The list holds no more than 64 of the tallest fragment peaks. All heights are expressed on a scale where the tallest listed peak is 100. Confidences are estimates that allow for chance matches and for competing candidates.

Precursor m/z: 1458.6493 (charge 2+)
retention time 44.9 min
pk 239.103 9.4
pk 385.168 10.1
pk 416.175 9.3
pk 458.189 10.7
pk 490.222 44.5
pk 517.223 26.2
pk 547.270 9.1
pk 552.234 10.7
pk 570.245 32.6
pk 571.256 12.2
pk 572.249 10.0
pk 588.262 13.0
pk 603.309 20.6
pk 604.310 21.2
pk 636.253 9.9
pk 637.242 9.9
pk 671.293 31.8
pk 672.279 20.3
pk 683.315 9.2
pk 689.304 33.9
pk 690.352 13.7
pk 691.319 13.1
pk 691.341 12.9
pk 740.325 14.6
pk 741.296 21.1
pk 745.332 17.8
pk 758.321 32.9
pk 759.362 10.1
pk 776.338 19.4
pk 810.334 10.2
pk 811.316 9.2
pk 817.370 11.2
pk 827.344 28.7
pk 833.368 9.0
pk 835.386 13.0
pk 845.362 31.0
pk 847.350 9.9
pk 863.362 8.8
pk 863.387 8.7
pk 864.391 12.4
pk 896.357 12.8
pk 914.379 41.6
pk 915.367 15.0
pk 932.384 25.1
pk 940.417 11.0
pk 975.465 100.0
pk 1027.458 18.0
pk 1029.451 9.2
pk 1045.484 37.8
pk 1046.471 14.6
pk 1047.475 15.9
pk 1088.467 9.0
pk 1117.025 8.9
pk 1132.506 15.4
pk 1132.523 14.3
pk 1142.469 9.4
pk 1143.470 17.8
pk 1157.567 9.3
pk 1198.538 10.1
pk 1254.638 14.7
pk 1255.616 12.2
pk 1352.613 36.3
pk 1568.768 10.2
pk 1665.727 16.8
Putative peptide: NSVDTATSSSLSTPSEPLS[Phospho]PTSSLGEER, almost certain
Calculated monoisotopic mass: 2915.2921 Da | Cleavages seen: 13 of 27 | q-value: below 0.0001 | Taxon: Homo sapiens | Stretches of unproven order: N1-D4, S10-T13, P14-E16, P17-L18, P20-S22, G25-R28
Fragment matches:
416.175,b4
490.222,y4
517.223,b5
570.245,b6-H2O
588.262,b6
603.309,y5
671.293,b7-H2O
672.279,b7-NH3
689.304,b7
690.352,y6
758.321,b8-H2O
759.362,y7-H2O
776.338,b8
833.368,y15++
845.362,b9-H2O
863.362,b9
932.384,b10-H2O
975.465,y9
1027.458,y19++
1045.484,b11-H2O
1046.471,b11-NH3
1047.475,b11-NH3 M+1
1132.506,b12-H2O
1142.469,y10
1157.567,y11-H3PO4
1254.638,y12-H3PO4
1352.613,y12
1665.727,y15

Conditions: This sample is of Homo sapiens origin. The proteins were cleaved with trypsin. Mass spectrometer: autoflex.